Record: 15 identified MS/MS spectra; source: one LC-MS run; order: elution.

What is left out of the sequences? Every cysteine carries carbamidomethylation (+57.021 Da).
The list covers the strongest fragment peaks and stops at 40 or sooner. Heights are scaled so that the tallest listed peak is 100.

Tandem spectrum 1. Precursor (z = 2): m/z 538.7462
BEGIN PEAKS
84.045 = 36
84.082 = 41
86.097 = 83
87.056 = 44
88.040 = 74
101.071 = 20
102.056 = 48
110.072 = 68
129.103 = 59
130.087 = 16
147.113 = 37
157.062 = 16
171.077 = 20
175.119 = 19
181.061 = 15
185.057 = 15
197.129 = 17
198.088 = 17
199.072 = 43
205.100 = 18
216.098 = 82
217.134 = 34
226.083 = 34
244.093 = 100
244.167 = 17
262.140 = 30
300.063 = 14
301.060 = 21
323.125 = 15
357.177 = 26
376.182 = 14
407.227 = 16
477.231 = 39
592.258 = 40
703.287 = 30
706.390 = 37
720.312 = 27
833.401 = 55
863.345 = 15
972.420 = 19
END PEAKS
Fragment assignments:
- 147.113: y(1)
- 262.140: y(2)
- 376.182: y(3)
- 477.231: y(4)
- 592.258: y(5)
- 720.312: y(6)
- 833.401: y(7)
- 244.093: b(2)
- 357.177: b(3)
- 129.103: y(1)-H2O
- 130.087: y(1)-NH3
- 703.287: y(6)-NH3
- 226.083: b(2)-H2O
- 87.056: a(1)
- 216.098: a(2)
- 84.045: immonium E-H2O
- 84.082: immonium K-NH3
- 86.097: immonium L/I
- 88.040: immonium D
- 101.071: immonium Q
- 102.056: immonium E
Peptide candidates:
1) NELQDTNDK	very strong
Matched intensity: 68% | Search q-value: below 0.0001 | Residues the ladder does not order: N1-E2

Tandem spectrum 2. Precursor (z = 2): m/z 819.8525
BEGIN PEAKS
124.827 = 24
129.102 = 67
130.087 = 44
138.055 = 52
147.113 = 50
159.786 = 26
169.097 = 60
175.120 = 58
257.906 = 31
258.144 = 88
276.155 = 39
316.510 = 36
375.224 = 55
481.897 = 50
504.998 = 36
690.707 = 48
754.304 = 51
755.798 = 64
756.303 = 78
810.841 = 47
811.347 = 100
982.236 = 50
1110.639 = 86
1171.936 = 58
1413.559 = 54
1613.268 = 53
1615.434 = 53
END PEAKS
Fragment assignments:
- 147.113: y(1)
- 276.155: y(2)
- 375.224: y(3)
- 1413.559: y(12)
- 755.798: y(13)++
- 129.102: y(1)-H2O
- 130.087: y(1)-NH3
- 258.144: y(2)-H2O
- 810.841: precursor-H2O++
- 811.347: precursor-NH3++
- 756.303: y(13)++ 13C
Peptide candidates:
1) KPALCGSCDCDVEK	strong
Matched intensity: 47% | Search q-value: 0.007 | Residues the ladder does not order: A3-D11

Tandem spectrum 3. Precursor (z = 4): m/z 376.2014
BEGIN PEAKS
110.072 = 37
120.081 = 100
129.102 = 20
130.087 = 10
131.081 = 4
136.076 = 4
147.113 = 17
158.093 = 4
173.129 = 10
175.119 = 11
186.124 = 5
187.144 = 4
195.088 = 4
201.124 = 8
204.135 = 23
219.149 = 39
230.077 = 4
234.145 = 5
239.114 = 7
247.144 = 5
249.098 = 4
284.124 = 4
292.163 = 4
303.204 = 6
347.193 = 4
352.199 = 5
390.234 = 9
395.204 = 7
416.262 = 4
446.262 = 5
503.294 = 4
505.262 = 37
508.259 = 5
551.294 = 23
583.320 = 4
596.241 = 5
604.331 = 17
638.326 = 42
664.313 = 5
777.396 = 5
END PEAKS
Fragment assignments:
- 147.113: y(1)
- 347.193: y(3)
- 446.262: y(4)
- 583.320: y(5)
- 292.163: y(5)++
- 129.102: y(1)-H2O
- 130.087: y(1)-NH3
- 201.124: a(2)
- 110.072: immonium H
Peptide candidates:
1) IDNAHGTPIHVAEK	strong
Matched intensity: 21% | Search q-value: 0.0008 | Residues the ladder does not order: I1-I9, A12-E13

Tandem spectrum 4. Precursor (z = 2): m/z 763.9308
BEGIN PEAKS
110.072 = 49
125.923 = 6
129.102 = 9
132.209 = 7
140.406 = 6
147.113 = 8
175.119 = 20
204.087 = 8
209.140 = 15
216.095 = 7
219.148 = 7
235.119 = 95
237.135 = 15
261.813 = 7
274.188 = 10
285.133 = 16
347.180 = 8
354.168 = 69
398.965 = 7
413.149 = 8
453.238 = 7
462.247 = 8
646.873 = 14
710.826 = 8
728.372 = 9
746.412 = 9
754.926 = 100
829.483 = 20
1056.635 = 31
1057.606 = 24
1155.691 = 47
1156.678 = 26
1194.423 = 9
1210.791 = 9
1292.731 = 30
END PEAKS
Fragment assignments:
- 175.119: y(1)
- 829.483: y(8)
- 1056.635: y(10)
- 1155.691: y(11)
- 1292.731: y(12)
- 646.873: y(12)++
- 235.119: b(2)
- 354.168: b(3)-H2O
- 453.238: b(4)-H2O
- 754.926: precursor-H2O++
- 209.140: int. HV-CO
- 237.135: int. HV
- 462.247: int. PHVQ
- 110.072: immonium H
Peptide candidates:
1) HPHVQVIAGNVVTR	strong
Matched intensity: 71% | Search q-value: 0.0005 | Residues the ladder does not order: H1-P2, Q5-V6, I7-T13

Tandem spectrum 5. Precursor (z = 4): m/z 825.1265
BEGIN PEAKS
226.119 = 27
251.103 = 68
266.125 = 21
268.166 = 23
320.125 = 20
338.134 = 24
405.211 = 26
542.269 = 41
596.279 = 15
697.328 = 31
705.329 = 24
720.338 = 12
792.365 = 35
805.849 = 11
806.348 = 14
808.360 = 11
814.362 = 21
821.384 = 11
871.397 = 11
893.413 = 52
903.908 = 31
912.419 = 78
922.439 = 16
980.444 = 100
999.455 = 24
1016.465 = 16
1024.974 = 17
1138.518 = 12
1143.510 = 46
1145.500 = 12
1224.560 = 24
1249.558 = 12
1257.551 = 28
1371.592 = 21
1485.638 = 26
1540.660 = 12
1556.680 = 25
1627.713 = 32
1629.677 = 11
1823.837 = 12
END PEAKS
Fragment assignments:
- 405.211: y(3)
- 542.269: y(4)
- 705.329: y(5)
- 792.365: y(6)
- 893.413: y(7)
- 980.444: y(8)
- 1143.510: y(9)
- 1257.551: y(10)
- 1371.592: y(11)
- 1485.638: y(12)
- 1556.680: y(13)
- 1627.713: y(14)
- 814.362: y(14)++
- 1823.837: y(16)
- 912.419: y(16)++
- 1024.974: y(18)++
- 1016.465: y(27)+++
- 251.103: b(2)
- 338.134: b(3)
- 1249.558: b(11)
- 805.849: y(14)-NH3++
- 903.908: y(16)-NH3++
- 320.125: b(3)-H2O
- 226.119: int. QP
- 266.125: int. QH
- 268.166: int. PVA
- 806.348: y(14)-NH3++ 13C
Peptide candidates:
1) SYSSQTTTQHQPQPVAANNNYSTSYHTER	very strong
Matched intensity: 81% | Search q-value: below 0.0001 | Residues the ladder does not order: S1-Y2, S4-Q11, P12-Q13, P14-V15, T27-R29

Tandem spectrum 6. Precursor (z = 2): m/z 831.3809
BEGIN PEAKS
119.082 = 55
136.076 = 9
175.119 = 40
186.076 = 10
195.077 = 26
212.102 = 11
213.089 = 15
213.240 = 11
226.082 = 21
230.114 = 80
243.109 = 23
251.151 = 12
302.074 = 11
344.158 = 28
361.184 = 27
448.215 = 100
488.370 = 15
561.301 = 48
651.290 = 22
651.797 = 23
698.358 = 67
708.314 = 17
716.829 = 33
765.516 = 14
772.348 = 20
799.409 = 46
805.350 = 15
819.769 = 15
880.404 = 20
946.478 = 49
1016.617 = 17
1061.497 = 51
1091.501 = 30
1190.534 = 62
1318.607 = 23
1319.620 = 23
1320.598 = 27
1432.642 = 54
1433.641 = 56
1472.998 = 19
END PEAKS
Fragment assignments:
- 175.119: y(1)
- 361.184: y(3)
- 448.215: y(4)
- 561.301: y(5)
- 698.358: y(6)
- 799.409: y(7)
- 946.478: y(8)
- 1061.497: y(9)
- 1190.534: y(10)
- 1318.607: y(11)
- 1432.642: y(12)
- 716.829: y(12)++
- 230.114: b(2)
- 344.158: b(3)
- 651.290: b(11)++
- 708.314: y(12)-NH3++
- 772.348: y(13)-NH3++
- 212.102: b(2)-H2O
- 213.089: b(2)-NH3
- 243.109: int. QN
- 251.151: int. HI
- 651.797: b(11)++ 13C
- 1319.620: y(11) 13C
- 1433.641: y(12) 13C
Peptide candidates:
1) TQNQEDFTHISGER	very strong
Matched intensity: 75% | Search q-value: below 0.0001 | Residues the ladder does not order: T1-Q2, G12-E13

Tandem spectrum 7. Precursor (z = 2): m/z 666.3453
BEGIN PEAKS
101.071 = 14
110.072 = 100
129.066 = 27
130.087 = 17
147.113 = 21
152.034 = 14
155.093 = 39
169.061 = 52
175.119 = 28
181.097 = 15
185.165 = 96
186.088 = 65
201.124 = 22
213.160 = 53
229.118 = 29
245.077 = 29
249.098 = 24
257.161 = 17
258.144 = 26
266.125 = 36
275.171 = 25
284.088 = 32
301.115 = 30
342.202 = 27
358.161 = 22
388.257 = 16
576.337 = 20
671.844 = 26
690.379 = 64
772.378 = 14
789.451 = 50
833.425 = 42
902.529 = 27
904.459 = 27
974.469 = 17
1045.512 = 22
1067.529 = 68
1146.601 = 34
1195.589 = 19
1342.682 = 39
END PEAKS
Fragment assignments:
- 147.113: y(1)
- 275.171: y(2)
- 388.257: y(3)
- 576.337: y(5)
- 690.379: y(6)
- 789.451: y(7)
- 902.529: y(8)
- 1146.601: y(10)
- 186.088: b(2)
- 301.115: b(3)
- 130.087: y(1)-NH3
- 257.161: y(2)-H2O
- 258.144: y(2)-NH3
- 169.061: b(2)-NH3
- 284.088: b(3)-NH3
- 342.202: int. ELV
- 358.161: int. DEL
- 101.071: immonium Q
Peptide candidates:
1) GQDELVNSTIQK	very strong
Matched intensity: 42% | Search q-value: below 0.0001 | Residues the ladder does not order: G1-Q2, S8-T9
Apparently also in the isolation window: LVLDIVPTVATTHVTEMR (3+, m/z 665.70): y(1) 175.119, b(2) 213.160, y(6) 772.378, y(8) 974.469, y(9) 1045.512, y(12) 1342.682

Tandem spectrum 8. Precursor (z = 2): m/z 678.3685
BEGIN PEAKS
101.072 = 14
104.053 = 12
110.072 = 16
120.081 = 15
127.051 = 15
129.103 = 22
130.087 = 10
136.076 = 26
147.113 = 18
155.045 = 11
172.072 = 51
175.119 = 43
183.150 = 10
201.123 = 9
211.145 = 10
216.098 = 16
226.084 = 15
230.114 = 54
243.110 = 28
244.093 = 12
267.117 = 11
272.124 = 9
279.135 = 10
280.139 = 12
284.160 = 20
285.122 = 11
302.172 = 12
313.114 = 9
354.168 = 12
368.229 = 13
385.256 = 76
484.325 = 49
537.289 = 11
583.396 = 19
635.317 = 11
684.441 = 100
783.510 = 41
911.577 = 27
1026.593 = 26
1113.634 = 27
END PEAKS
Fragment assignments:
- 175.119: y(1)
- 385.256: y(3)
- 484.325: y(4)
- 583.396: y(5)
- 684.441: y(6)
- 783.510: y(7)
- 911.577: y(8)
- 1026.593: y(9)
- 1113.634: y(10)
- 172.072: b(2)
- 243.110: b(3)
- 368.229: y(3)-NH3
- 155.045: b(2)-NH3
- 226.084: b(3)-NH3
- 313.114: b(4)-NH3
- 183.150: int. PI-CO
- 201.123: int. VT
- 211.145: int. PI
- 216.098: int. DQ-CO
- 244.093: int. DQ
- 101.072: immonium Q
Peptide candidates:
1) GNASDQVTVVPIR	very strong
Matched intensity: 66% | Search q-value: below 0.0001 | Residues the ladder does not order: G1-N2, P11-I12

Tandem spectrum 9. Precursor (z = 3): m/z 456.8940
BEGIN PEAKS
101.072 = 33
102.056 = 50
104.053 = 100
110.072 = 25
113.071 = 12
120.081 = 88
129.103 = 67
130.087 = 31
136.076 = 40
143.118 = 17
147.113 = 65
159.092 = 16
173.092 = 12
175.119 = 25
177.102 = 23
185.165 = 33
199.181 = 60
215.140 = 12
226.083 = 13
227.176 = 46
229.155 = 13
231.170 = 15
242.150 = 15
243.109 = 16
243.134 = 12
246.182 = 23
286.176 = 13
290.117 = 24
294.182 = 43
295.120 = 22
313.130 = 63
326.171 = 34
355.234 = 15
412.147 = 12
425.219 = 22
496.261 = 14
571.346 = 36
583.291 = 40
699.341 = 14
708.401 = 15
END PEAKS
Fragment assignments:
- 147.113: y(1)
- 294.182: y(2)
- 425.219: y(3)
- 496.261: y(4)
- 583.291: y(5)
- 227.176: b(2)
- 355.234: b(3)
- 129.103: y(1)-H2O
- 130.087: y(1)-NH3
- 199.181: a(2)
- 242.150: int. IQ
- 243.109: int. QN
- 290.117: int. MSA
- 101.072: immonium Q
- 102.056: immonium E
- 104.053: immonium M
- 120.081: immonium F
Peptide candidates:
1) IIQNEGMSAMFK	very strong
Matched intensity: 59% | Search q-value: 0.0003 | Residues the ladder does not order: N4-M7

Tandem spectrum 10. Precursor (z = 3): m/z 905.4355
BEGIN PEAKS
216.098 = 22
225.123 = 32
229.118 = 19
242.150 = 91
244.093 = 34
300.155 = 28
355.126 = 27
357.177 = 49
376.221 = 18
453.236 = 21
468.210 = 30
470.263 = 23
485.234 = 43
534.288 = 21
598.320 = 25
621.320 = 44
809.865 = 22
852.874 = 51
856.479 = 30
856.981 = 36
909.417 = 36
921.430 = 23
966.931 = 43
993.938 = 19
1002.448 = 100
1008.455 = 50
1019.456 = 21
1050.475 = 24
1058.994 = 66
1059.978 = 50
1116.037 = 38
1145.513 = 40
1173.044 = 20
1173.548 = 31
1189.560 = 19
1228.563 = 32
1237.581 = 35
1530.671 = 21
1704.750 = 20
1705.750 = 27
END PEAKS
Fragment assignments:
- 376.221: y(3)
- 534.288: y(5)
- 621.320: y(6)
- 921.430: y(9)
- 1008.455: y(10)
- 1145.513: y(11)
- 1530.671: y(15)
- 1704.750: y(17)
- 852.874: y(17)++
- 909.417: y(18)++
- 966.931: y(19)++
- 1002.448: y(20)++
- 1058.994: y(21)++
- 1173.044: y(23)++
- 242.150: b(2)
- 485.234: b(4)
- 598.320: b(5)
- 993.938: y(20)-NH3++
- 1050.475: y(21)-NH3++
- 1228.563: y(24)-NH3++
- 225.123: b(2)-NH3
- 468.210: b(4)-NH3
- 216.098: int. SGA
- 229.118: int. DI
- 244.093: int. QD
- 300.155: int. IAD
- 357.177: int. QDI
- 470.263: int. QDII
- 1173.548: y(23)++ 13C
- 1705.750: y(17) 13C
Peptide candidates:
1) LQQDIIADISSGAEQHSGQDSGTTQK	very strong
Matched intensity: 78% | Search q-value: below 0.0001 | Residues the ladder does not order: L1-Q2, G12-Q15, G18-D20, G22-T23, T24-K26

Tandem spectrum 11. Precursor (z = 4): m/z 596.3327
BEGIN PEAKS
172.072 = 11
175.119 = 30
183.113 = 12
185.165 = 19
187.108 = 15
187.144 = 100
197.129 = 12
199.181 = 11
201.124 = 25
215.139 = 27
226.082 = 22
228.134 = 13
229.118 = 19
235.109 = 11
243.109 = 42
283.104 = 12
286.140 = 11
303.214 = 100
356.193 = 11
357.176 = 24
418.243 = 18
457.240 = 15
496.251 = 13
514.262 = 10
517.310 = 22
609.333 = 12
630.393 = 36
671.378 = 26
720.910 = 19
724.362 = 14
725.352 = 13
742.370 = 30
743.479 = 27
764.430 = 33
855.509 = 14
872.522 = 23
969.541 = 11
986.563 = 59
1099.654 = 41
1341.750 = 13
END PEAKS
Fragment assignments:
- 175.119: y(1)
- 303.214: y(2)
- 418.243: y(3)
- 517.310: y(4)
- 630.393: y(5)
- 743.479: y(6)
- 872.522: y(7)
- 986.563: y(8)
- 1099.654: y(9)
- 1341.750: y(11)
- 671.378: y(11)++
- 720.910: y(12)++
- 764.430: y(13)++
- 215.139: b(2)
- 457.240: b(5)
- 514.262: b(6)
- 742.370: b(8)
- 969.541: y(8)-NH3
- 197.129: b(2)-H2O
- 496.251: b(6)-H2O
- 609.333: b(7)-H2O
- 724.362: b(8)-H2O
- 725.352: b(8)-NH3
- 187.144: a(2)
- 172.072: int. GN
- 183.113: int. IS-H2O
- 187.108: int. SV
- 201.124: int. IS
- 228.134: int. LN
- 229.118: int. LD
- 243.109: int. NQ
- 286.140: int. GLD
- 356.193: int. NQL
- 357.176: int. LNE
Peptide candidates:
1) TIGNAGLDISVNQLNEIIVDKR	very strong
Matched intensity: 91% | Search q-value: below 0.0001 | Residues the ladder does not order: T1-I2, G3-A5, L7-D8, N12-Q13

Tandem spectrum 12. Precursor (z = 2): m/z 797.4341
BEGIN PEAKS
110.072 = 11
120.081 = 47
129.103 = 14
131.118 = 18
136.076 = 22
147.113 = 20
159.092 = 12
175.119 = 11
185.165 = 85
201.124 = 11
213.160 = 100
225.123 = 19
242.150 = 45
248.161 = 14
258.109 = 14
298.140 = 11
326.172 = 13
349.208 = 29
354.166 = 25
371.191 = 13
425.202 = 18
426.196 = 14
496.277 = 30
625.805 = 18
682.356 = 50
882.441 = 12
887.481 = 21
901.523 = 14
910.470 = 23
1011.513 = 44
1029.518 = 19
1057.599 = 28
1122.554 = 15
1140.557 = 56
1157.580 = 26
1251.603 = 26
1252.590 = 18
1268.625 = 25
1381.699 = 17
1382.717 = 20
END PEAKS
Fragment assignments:
- 147.113: y(1)
- 248.161: y(2)
- 349.208: y(3)
- 496.277: y(4)
- 682.356: y(5)
- 910.470: y(7)
- 1011.513: y(8)
- 1140.557: y(9)
- 1268.625: y(10)
- 1381.699: y(11)
- 213.160: b(2)
- 129.103: y(1)-H2O
- 1122.554: y(9)-H2O
- 625.805: y(10)-H2O++
- 185.165: a(2)
- 242.150: int. LQ
- 258.109: int. QE
- 371.191: int. LQE
- 120.081: immonium F
- 159.092: immonium W
Peptide candidates:
1) VLLQETLDWFTTK	very strong
Matched intensity: 65% | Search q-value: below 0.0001 | Residues the ladder does not order: V1-L2, L7-D8

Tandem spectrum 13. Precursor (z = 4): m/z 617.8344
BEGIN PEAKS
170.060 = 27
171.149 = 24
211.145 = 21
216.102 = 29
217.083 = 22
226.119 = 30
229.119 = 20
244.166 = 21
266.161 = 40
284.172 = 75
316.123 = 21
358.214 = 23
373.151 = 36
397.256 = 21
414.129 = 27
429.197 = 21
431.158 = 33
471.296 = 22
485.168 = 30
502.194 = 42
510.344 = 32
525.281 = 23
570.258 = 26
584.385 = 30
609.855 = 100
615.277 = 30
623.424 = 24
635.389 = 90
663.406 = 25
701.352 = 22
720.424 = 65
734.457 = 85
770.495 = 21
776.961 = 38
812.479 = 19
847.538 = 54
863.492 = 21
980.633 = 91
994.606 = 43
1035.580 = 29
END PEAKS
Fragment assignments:
- 284.172: y(2)
- 397.256: y(3)
- 510.344: y(4)
- 623.424: y(5)
- 770.495: y(6)
- 980.633: y(8)
- 720.424: y(12)++
- 776.961: y(13)++
- 812.479: y(14)++
- 431.158: b(3)
- 502.194: b(4)
- 615.277: b(5)
- 266.161: y(2)-H2O
- 358.214: int. PIF
- 429.197: int. EDAI
- 471.296: int. PIFL
- 584.385: int. PIFLL
Peptide candidates:
1) WEDAIETALDTDKPIFLLIHK	very strong
Matched intensity: 43% | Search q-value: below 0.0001 | Residues the ladder does not order: W1-D3, E6-T7, D10-K13, P14-I15, H20-K21

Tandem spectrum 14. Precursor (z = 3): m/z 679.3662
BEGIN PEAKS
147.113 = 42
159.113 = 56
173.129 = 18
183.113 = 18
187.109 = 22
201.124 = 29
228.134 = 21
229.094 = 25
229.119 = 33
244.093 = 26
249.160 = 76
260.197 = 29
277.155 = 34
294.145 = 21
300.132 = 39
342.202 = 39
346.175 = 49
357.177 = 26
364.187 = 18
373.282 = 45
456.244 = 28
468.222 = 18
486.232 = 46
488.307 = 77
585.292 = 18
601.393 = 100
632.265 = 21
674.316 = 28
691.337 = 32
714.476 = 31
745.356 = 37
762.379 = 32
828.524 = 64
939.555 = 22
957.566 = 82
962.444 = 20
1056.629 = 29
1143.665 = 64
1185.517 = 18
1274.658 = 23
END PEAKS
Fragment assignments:
- 147.113: y(1)
- 260.197: y(2)
- 373.282: y(3)
- 488.307: y(4)
- 601.393: y(5)
- 714.476: y(6)
- 828.524: y(7)
- 957.566: y(8)
- 1056.629: y(9)
- 1143.665: y(10)
- 277.155: b(2)
- 364.187: b(3)
- 691.337: b(6)
- 762.379: b(7)
- 939.555: y(8)-H2O
- 346.175: b(3)-H2O
- 674.316: b(6)-NH3
- 745.356: b(7)-NH3
- 962.444: b(9)-H2O
- 249.160: a(2)
- 159.113: int. SV-CO
- 187.109: int. SV
- 201.124: int. VE-CO
- 228.134: int. NL
- 229.094: int. NN
- 229.119: int. VE
- 244.093: int. EN
- 300.132: int. NNA
- 342.202: int. LID
- 357.177: int. ENL
- 456.244: int. VENL
Peptide candidates:
1) IYSVNNAMSVENLIDLLK	very strong
Matched intensity: 86% | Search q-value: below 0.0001 | Residues the ladder does not order: I1-Y2, V4-N6

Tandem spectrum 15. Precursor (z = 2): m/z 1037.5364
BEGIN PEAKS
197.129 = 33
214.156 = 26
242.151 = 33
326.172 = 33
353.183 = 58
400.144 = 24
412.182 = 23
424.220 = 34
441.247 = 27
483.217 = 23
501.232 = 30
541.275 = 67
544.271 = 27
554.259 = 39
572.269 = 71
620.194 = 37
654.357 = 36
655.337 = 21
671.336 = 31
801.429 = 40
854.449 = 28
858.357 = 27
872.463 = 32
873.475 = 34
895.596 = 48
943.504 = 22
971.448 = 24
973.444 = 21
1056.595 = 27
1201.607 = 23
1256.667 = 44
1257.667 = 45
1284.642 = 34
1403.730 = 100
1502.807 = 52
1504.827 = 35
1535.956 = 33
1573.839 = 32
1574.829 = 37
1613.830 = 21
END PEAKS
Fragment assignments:
- 541.275: y(5)
- 654.357: y(6)
- 801.429: y(7)
- 872.463: y(8)
- 943.504: y(9)
- 1056.595: y(10)
- 1256.667: y(12)
- 1403.730: y(13)
- 1502.807: y(14)
- 1573.839: y(15)
- 501.232: b(6)
- 572.269: b(7)
- 671.336: b(8)
- 854.449: y(8)-H2O
- 412.182: b(5)-H2O
- 483.217: b(6)-H2O
- 554.259: b(7)-H2O
- 544.271: a(7)
- 242.151: int. AAV
- 1257.667: y(12) 13C
- 1574.829: y(15) 13C
Peptide candidates:
1) DGVSAAAVFAEIAAFLHAEGK	very strong
Matched intensity: 59% | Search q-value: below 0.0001 | Residues the ladder does not order: D1-A6, A10-E11, H17-K21

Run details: Peptides were produced with trypsin as the protease. The experiment used HCD for fragmentation.